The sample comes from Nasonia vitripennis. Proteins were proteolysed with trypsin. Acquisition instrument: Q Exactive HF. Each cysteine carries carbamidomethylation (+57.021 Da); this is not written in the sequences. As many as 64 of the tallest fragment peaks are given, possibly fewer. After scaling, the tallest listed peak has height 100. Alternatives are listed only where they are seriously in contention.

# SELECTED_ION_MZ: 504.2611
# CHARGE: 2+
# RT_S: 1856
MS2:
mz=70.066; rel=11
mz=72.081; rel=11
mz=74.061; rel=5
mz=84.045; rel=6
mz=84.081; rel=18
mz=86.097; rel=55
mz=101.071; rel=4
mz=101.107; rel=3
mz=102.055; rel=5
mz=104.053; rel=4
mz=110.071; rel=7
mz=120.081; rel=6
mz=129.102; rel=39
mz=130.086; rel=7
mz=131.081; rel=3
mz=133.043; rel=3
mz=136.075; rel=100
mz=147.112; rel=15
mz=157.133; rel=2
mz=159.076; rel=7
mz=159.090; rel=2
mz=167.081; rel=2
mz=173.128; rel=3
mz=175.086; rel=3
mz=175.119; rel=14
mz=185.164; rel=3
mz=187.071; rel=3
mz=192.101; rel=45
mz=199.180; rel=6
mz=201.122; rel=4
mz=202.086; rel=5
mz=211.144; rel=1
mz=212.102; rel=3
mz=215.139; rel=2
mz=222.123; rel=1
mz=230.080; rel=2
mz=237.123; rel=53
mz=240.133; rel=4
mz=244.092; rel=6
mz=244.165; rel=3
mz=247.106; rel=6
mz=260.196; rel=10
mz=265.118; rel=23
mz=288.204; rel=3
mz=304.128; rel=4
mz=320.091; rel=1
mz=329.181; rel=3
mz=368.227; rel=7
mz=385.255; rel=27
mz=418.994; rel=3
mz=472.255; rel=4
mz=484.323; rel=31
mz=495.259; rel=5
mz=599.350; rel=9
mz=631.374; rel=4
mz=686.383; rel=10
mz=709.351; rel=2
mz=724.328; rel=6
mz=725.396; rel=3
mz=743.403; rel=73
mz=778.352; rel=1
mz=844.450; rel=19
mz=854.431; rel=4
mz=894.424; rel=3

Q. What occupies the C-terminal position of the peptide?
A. Residue: arginine (R).

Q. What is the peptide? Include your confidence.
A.
1. YTGSDVPIR - confident

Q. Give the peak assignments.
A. 175.119 is y1+, 288.204 is y2+, 385.255 is y3+, 484.323 is y4+, 599.350 is y5+, 686.383 is y6+, 743.403 is y7+, 844.450 is y8+, 265.118 is b2+, 368.227 is y3-NH3+, 725.396 is y7-H2O+, 247.106 is b2-H2O+, 304.128 is b3-H2O+, 237.123 is a2+, 495.259 is parent-H2O++, 131.081 is TG-CO internal, 159.076 is TG internal, 211.144 is PI internal, 70.066 is Imm-P, 72.081 is Imm-V, 74.061 is Imm-T, 86.097 is Imm-L/I, 136.075 is Imm-Y

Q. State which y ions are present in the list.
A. y1, y2, y3, y4, y5, y6, y7 and y8.

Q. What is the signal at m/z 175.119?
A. Peak at m/z 175.119, assigned y1+: the last residue (R), charge 1+.

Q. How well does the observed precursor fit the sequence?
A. The m/z calculates to 504.2615, so the error is -0.7 ppm.